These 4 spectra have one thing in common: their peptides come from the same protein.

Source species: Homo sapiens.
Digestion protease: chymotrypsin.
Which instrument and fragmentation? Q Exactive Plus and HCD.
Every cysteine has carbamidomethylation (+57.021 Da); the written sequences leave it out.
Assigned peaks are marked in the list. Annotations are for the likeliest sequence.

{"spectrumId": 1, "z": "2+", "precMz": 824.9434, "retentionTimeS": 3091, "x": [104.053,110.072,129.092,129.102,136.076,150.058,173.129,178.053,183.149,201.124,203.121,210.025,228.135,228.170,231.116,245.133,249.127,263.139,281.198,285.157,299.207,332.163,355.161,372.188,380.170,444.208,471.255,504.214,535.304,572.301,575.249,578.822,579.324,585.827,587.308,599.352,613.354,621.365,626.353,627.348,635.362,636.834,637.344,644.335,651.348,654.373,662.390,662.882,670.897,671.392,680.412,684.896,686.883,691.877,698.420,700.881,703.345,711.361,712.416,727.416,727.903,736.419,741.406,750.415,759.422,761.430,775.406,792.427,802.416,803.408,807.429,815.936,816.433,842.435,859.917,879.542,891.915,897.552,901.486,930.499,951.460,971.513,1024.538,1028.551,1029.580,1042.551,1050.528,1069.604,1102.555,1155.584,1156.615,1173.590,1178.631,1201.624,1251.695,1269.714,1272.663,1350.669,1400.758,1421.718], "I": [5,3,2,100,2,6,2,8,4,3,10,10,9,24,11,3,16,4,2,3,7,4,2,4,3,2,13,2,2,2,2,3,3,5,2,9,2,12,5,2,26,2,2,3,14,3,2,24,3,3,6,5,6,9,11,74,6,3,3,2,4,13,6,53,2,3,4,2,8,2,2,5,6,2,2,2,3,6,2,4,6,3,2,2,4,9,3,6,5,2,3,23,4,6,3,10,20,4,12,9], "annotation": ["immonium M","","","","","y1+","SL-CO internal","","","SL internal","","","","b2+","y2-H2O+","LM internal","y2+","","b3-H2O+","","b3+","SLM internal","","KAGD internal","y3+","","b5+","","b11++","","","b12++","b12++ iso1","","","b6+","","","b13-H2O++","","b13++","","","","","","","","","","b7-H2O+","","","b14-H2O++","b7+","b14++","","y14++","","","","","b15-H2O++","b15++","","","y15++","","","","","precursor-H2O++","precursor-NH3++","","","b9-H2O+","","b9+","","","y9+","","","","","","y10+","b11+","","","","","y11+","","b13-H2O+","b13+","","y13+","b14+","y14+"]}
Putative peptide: VKAGDKVKAGDSLMVM, 0.99

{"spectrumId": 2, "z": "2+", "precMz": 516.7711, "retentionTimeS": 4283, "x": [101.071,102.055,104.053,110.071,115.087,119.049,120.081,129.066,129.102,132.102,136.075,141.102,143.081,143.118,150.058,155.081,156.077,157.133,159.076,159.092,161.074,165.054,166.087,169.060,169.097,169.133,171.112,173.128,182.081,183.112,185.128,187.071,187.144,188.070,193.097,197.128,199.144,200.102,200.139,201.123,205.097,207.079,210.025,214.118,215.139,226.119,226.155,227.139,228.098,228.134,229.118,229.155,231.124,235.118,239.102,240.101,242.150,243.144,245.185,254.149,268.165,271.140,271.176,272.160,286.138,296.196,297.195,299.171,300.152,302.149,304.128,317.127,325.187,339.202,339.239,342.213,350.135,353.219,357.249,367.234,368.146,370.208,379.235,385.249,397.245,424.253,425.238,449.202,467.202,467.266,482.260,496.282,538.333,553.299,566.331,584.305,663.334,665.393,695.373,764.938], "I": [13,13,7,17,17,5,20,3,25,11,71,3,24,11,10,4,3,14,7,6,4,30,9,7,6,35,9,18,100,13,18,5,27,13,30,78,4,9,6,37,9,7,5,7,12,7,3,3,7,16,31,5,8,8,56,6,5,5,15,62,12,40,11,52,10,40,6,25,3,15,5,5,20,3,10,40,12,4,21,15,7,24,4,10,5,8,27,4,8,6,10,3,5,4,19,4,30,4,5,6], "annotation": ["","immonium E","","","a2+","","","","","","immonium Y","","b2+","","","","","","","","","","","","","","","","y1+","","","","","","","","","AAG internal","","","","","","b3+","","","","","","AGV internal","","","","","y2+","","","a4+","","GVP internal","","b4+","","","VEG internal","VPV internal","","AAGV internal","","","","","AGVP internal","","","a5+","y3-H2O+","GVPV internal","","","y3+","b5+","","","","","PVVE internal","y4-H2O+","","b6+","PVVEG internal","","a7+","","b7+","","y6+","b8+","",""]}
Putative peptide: AAAGVPVVEGY, 0.99

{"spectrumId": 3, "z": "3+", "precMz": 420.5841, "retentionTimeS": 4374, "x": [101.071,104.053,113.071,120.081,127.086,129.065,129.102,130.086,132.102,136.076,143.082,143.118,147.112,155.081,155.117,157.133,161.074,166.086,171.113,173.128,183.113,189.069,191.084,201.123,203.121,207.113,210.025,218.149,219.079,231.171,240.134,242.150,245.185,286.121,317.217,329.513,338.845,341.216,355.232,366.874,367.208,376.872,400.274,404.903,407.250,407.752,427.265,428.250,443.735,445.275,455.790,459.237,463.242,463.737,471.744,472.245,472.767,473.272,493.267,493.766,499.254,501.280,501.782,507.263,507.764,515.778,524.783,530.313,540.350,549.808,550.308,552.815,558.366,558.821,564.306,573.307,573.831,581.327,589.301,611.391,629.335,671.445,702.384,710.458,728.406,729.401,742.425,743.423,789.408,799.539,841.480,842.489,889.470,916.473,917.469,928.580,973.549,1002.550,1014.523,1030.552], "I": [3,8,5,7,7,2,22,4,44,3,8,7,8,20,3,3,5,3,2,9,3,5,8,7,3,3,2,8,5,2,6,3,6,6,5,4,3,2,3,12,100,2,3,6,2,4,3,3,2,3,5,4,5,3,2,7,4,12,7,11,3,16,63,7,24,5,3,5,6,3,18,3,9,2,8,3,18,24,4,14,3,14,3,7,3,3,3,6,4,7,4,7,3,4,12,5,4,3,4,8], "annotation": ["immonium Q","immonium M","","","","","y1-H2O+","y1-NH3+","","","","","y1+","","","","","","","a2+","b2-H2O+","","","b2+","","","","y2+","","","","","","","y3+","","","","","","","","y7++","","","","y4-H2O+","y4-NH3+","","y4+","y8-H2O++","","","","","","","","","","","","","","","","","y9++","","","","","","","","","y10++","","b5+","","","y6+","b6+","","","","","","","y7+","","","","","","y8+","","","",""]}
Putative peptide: LSMEKIIQVAK, 0.99

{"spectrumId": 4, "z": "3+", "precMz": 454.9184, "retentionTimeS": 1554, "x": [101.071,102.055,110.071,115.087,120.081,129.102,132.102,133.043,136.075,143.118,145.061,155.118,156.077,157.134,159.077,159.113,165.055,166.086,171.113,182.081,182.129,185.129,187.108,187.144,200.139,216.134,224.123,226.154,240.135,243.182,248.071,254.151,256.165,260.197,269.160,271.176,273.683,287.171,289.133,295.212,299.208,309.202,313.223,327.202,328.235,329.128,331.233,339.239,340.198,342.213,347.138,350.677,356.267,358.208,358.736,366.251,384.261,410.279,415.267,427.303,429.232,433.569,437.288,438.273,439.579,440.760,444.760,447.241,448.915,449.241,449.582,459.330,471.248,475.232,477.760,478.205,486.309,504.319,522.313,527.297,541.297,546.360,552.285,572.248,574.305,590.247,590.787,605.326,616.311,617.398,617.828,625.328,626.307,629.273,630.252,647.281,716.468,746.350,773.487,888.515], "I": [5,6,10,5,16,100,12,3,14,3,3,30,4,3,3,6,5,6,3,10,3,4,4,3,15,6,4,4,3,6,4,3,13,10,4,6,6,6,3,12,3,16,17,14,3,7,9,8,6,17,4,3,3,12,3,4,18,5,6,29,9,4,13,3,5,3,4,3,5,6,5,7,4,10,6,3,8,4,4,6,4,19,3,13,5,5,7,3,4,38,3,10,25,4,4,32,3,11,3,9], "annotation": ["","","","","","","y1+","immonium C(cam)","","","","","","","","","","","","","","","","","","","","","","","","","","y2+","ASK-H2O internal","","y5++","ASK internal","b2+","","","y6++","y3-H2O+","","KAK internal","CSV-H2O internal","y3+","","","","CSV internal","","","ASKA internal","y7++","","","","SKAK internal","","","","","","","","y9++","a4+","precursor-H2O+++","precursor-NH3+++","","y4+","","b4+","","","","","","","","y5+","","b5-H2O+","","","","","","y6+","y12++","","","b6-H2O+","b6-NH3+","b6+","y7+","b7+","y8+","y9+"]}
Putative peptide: KCSVN[+0.9840]GVASKAKL, 0.98

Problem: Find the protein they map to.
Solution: Methylcrotonoyl-CoA carboxylase subunit alpha, mitochondrial (MCCC1, Q96RQ3).

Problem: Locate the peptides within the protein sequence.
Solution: LSMEKIIQVAK (108-118), AAAGVPVVEGY (171-181), KCSVNGVASKAKL (599-611), VKAGDKVKAGDSLMVM (662-677).

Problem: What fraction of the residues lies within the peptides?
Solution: In residues: 51 of 725, or 7%.